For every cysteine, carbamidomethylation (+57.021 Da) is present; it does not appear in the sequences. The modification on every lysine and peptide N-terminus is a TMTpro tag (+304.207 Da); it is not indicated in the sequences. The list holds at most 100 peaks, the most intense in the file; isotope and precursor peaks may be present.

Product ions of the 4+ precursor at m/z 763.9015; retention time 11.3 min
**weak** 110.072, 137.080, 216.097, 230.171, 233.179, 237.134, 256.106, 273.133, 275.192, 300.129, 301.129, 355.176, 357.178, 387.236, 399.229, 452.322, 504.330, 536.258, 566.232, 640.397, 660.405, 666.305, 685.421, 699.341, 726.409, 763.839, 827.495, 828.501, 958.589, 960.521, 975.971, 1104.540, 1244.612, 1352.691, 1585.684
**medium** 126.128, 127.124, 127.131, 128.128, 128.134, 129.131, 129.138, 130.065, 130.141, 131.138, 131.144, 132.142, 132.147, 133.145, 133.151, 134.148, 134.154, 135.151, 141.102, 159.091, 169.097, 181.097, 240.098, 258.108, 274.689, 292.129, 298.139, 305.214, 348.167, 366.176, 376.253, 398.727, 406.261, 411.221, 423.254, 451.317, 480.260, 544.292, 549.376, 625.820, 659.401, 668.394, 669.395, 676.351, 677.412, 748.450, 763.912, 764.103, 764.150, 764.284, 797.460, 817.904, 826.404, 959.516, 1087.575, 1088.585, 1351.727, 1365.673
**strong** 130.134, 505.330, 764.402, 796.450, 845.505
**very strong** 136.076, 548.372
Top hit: TVYQYQYTNWSVEQLPAEPK [secure, 99%]
Modifications: only the fixed ones; Calculated monoisotopic mass: 3051.5839 Da; Share of listed intensity explained: 76%; Bond coverage: 12 of 19; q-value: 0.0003; Protein: Receptor-type tyrosine-protein phosphatase C (PTPRC, P08575); Location: 1116-1135; Taxon: Homo sapiens; Residues whose order the peaks leave open: Y7-Q14
Peak annotations: 126.13 (tag reporter), 127.12 (tag reporter), 127.13 (tag reporter), 128.13 (tag reporter), 128.13 (tag reporter), 129.13 (tag reporter), 129.14 (tag reporter), 130.13 (tag reporter), 130.14 (tag reporter), 131.14 (tag reporter), 131.14 (tag reporter), 132.14 (tag reporter), 132.15 (tag reporter), 133.15 (tag reporter), 133.15 (tag reporter), 134.15 (tag reporter), 134.15 (tag reporter), 135.15 (tag reporter), 136.08 (Y immonium), 137.08 (Y immonium isotope), 141.10 (int. PA-CO), 159.09 (W immonium), 169.10 (int. PA), 216.10 (int. TN), 240.10 (int. EQ-H2O), 258.11 (int. EQ), 273.13 (int. NW-CO), 274.69 (y2++), 275.19 (y2++ isotope), 292.13 (int. YQ), 298.14 (int. PAE), 301.13 (int. NW), 305.21 (whole tag), 357.18 (int. VEQ), 406.26 (b1+), 411.22 (int. LPAE), 423.25 (y5++), 451.32 (y1+), 452.32 (y1+ isotope), 505.33 (b2+), 548.37 (y2+), 549.38 (y2+ isotope), 640.40 (a3+), 659.40 (y3-H2O+), 660.41 (y3-H2O+ isotope), 668.39 (b3+), 669.40 (b3+ isotope), 677.41 (y3+), 748.45 (y4+), 796.45 (b4+), 797.46 (b4+ isotope), 827.50 (y5-H2O+), 828.50 (y5-H2O+ isotope), 845.51 (y5+), 958.59 (y6+), 959.52 (b5+), 960.52 (b5+ isotope), 1087.58 (b6+), 1088.59 (b6+ isotope)

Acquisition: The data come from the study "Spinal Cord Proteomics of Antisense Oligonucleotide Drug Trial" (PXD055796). Species sampled: Homo sapiens. Post-mortem spinal cord tissue from C9orf72 ALS patients treated with the antisense oligonucleotide BIIB078, untreated C9orf72 ALS cases and controls was profiled by global proteomics to assess target engagement and proteome changes. Samples were TMT-multiplexed in two batches, each fractionated offline by high-pH reversed-phase chromatography. Sample details: run type: fraction series; material: spinal cord tissue; extract: high-pH reversed-phase peptide fraction; fraction: 87. For digestion, trypsin was used. Instrument: Orbitrap Astral; fragmentation: HCD.